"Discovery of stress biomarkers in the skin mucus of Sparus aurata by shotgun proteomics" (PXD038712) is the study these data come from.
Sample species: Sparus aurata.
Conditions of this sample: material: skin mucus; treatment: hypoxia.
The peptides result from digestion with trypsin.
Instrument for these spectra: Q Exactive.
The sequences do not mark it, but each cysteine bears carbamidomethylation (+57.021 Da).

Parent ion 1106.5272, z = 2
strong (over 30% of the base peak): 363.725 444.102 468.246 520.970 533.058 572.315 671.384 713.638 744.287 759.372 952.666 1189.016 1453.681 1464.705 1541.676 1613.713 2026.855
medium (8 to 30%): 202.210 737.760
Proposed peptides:
1) KLEDICPSTHNMDVPNVSR, probability 60%
Observed mass: 2211.040 Da
Explained peaks: [(468.246, "b4-H2O"), (572.315, "y5"), (671.384, "y6"), (759.372, "b6"), (1453.681, "y13"), (1541.676, "b13"), (1613.713, "y14")]